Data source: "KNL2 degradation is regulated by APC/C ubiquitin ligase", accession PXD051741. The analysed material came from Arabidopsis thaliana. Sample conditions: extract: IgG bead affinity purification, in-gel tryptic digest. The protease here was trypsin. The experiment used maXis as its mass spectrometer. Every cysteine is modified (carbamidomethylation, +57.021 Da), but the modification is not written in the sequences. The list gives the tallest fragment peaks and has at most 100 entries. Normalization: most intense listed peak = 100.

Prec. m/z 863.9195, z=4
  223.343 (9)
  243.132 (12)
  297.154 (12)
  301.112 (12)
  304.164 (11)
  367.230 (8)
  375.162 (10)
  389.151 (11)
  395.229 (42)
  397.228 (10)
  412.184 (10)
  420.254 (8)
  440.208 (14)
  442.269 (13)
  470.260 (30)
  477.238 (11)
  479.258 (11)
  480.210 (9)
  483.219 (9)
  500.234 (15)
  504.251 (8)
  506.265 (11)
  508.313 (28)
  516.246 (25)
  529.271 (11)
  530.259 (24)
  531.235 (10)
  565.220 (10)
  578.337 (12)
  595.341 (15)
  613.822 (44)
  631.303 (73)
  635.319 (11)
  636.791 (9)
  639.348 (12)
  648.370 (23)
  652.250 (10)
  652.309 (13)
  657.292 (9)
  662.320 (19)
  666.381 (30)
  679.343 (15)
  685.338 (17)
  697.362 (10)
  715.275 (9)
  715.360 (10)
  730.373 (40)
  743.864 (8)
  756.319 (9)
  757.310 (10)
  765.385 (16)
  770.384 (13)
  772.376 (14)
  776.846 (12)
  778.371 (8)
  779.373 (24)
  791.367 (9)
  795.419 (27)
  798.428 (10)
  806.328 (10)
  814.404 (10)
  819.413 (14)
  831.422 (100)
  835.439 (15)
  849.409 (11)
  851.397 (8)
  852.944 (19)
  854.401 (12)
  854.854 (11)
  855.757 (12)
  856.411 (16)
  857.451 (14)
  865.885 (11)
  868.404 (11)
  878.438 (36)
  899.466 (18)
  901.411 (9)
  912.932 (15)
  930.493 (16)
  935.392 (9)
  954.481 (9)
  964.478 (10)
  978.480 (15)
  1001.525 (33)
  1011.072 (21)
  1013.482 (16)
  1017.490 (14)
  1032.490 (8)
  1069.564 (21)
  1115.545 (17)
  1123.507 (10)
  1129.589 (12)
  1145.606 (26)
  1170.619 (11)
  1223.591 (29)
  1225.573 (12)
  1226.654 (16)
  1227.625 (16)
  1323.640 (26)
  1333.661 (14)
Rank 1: LINEPVEGEENVMEQLEAAMPQAVTVTPEER [0.90]
Mods: none; Chemical formula: C146H238N38O54S2; Monoisotopic mass: 3451.6487 Da; Matched intensity: 34%; Bonds covered: 14 of 30; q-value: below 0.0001; Order not shown by the fragments: L1-E4, P5-V6, G8-V12, M13-A19, P28-E29, E30-R31
Marked peaks: 304.164 (y2 +ER), 530.259 (y4 +PE), 631.303 (y5 +T), 730.373 (y6 +V), 831.422 (y7 +T), 930.493 (y8 +V), 1001.525 (y9 +A), 1129.589 (y10 +Q), 613.822 (y11(2+) +P), 679.343 (y12(2+) +M), 470.260 (b4), 666.381 (b6 +PV), 795.419 (b7 +E), 1323.640 (b12), 814.404 (y7-NH3), 648.370 (b6-H2O), 442.269 (a4), 297.154 (internal PQA), 389.151 (internal MEQ), 500.234 (internal EQLE)